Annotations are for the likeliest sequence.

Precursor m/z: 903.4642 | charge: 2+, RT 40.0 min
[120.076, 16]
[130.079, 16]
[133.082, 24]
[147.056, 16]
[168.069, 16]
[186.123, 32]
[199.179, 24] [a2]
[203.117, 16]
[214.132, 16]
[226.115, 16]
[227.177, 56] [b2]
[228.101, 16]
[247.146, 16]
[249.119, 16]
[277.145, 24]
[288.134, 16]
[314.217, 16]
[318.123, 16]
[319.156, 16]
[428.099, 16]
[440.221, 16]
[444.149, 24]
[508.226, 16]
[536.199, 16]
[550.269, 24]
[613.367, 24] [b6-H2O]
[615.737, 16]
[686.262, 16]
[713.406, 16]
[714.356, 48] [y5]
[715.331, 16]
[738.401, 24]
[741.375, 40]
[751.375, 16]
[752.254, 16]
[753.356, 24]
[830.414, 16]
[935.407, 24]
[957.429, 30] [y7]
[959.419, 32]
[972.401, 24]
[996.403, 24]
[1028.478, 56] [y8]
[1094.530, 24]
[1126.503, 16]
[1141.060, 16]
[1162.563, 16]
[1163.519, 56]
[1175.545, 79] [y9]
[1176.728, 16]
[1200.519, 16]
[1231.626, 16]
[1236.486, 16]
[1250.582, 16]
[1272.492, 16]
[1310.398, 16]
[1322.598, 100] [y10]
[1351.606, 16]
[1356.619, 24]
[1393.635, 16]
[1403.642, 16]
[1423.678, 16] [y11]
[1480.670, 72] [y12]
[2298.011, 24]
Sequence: LIVGTFFANENYVYR - 99%
Mods: none
Elemental formula: C86H124N20O23
Monoisotopic mass: 1804.9148 Da
Share of listed intensity explained: 33%
Bond coverage: 8 of 14
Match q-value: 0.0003
Protein: Aldo-keto reductase family 4 member C9-like (E5676_scaffold500G00720, A0A5D3DIV0)
Residues: 291-305
Stretches of unproven order: N9-E10, N11-R15

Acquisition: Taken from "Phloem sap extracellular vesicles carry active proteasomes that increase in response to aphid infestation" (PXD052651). Species: Cucumis melo var. momordica. Sample details: material: phloem sap extracellular vesicles. Proteins were subjected to digestion with trypsin. Spectra were acquired on TripleTOF 5600.